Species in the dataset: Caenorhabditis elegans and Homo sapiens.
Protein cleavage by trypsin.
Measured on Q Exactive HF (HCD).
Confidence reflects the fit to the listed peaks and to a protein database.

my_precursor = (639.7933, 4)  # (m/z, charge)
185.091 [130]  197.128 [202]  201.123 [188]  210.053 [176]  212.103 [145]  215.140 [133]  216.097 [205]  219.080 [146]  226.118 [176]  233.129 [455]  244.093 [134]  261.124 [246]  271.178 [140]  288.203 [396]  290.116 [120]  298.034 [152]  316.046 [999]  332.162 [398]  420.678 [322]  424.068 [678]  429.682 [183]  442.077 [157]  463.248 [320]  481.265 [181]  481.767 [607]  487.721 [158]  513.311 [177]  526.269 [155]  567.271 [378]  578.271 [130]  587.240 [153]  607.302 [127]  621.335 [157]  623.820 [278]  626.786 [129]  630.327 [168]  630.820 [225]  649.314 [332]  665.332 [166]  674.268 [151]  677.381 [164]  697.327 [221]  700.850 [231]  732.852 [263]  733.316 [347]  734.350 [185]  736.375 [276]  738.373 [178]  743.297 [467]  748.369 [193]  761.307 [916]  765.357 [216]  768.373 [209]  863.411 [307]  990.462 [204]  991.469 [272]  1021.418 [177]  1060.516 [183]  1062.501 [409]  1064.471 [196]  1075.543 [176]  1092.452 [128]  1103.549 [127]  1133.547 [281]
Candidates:
1. ADRDESSPYAAM(ox)LAAQDVADRC(cam)K	0.99
Elemental formula: C103H166N32O40S2
Precursor error: +2.4 ppm
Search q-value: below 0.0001
Protein: Small ribosomal subunit protein uS11 (rps-14, P48150)
Assignments: b7 = 761.307, b7-H2O = 743.297, y9 = 1062.501, int(PYA) = 332.162, y10^2 = 567.271, a7 = 733.316, y5 = 649.314, b8-H2O^2 = 420.678, y3 = 463.248, y7 = 863.411, y10 = 1133.547, y11^2 = 623.820, y14-CH4SO^2 = 736.375, y8 = 991.469, y13^2 = 732.852, y13-CH4SO^2 = 700.850, y12^2 = 697.327, y14^2 = 768.373, a10 = 1064.471, y6 = 748.369, b8^2 = 429.682, b9 = 1021.418, y12-CH4SO^2 = 665.332, y8-NH3^2 = 487.721, b5 = 587.240, b6 = 674.268, y4 = 578.271, b10 = 1092.452, y2-NH3 = 290.116